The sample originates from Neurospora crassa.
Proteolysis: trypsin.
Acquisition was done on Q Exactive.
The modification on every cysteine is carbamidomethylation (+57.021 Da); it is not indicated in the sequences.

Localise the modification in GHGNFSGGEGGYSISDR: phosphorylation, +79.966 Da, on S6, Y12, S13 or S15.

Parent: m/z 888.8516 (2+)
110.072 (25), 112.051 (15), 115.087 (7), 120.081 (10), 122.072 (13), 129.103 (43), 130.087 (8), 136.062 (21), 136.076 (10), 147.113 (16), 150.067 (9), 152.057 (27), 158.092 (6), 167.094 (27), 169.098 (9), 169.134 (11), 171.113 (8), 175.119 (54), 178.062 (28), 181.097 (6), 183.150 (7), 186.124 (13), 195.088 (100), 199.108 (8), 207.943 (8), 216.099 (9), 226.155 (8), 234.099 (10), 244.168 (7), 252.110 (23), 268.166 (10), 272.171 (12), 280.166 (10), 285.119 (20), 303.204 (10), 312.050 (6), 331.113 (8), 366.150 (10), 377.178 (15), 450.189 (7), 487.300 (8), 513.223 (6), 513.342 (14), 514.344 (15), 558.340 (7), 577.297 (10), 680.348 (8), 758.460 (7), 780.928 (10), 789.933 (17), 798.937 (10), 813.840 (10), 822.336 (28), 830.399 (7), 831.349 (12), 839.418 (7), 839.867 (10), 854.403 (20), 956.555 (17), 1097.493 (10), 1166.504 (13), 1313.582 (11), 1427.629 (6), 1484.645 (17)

Compatible with y(8) at 854.403 and y(11) at 1097.493: S6. Not compatible: Y12. Ion(s) y(5) at 577.297, y(8) at 854.403 and y(11) at 1097.493: match for S6, no match for S13. Localization to S6 is in line with y(3) at 377.178, y(5) at 577.297 and y(8) at 854.403; localization to S15 is not. The site of modification is S6; the peptide is GHGNFS(+79.97)GGEGGYSISDR.

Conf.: confident, 99%
Fragment ions: imm. H at 110.072; imm. F at 120.081; imm. Y at 136.076; y(1)-17 at 158.092; a(2) at 167.094; y(1) at 175.119; b(2) at 195.088; b(3)-18 at 234.099; b(3) at 252.110; b(4) at 366.150; y(3) at 377.178; b(5) at 513.223; y(5) at 577.297; p-98^2 at 839.867; y(8) at 854.403; y(11) at 1097.493; y(12)-98 at 1166.504; y(13)-98 at 1313.582; y(14)-98 at 1427.629; y(15)-98 at 1484.645